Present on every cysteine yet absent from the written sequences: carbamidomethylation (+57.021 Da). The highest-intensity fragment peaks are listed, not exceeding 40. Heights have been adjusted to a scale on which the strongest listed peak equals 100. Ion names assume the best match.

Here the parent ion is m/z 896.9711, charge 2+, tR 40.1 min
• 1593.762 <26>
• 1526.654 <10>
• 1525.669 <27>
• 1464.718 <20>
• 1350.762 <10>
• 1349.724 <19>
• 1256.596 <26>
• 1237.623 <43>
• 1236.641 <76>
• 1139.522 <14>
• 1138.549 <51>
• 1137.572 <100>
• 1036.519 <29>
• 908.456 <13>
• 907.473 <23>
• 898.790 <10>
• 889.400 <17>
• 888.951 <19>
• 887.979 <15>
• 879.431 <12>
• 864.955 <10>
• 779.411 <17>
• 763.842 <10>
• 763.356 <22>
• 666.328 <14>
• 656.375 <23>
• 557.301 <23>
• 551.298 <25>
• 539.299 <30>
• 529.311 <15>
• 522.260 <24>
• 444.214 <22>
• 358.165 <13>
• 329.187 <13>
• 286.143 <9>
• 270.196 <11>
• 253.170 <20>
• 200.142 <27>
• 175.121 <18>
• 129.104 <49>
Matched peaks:
y1 175.121
b2 200.142
b3 329.187
EDI internal 358.165
b4 444.214
y5 551.298
b5 557.301
b6 656.375
y6 666.328
y7 779.411
y8 907.473
y9 1036.519
y10 1137.572
y11 1236.641
y12 1349.724
Top hit: AKEDIVTEQIDFSAAR (very high)
Modifications: none
Theoretical neutral mass: 1791.9003 Da
Cleavages seen: 11 of 15
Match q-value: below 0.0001
Species: Homo sapiens

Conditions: Sample from Homo sapiens. Sample details: strain: HK-2; material: cells. Digest: trypsin. Mass spectrometer Q Exactive, fragmentation HCD.